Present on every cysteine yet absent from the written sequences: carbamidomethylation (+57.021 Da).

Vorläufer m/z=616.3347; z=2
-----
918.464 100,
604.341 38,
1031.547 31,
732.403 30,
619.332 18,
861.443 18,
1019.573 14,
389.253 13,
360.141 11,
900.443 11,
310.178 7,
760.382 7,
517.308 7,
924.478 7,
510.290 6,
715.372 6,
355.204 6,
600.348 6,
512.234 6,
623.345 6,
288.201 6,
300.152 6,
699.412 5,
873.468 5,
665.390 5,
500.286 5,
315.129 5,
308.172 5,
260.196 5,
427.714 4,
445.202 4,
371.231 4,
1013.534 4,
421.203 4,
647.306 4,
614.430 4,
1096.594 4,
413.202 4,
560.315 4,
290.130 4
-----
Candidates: {"SLLGEQSQTIR": "99%"}
PTMs: none; Formula: C51H90N16O19; Theoretical neutral mass: 1230.6568 Da; Precursor mass error: -1.6 ppm; Intensity explained: 64%; Backbone bonds with an ion: 8 of 10
Fragment matches: y2+ (288.201), int GEQ (315.129), b4+ (371.231), y3+ (389.253), int QSQT (445.202), y4-NH3+ (500.286), y4+ (517.308), y5+ (604.341), b7+ (715.372), y6+ (732.403), y7+ (861.443), y8-H2O+ (900.443), y8+ (918.464), y9-H2O+ (1013.534), y9+ (1031.547)

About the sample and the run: The sample was prepared from Arabidopsis thaliana. The sample: extract: IgG bead affinity purification, in-gel tryptic digest. Enzyme used for proteolysis: trypsin. Source instrument: maXis.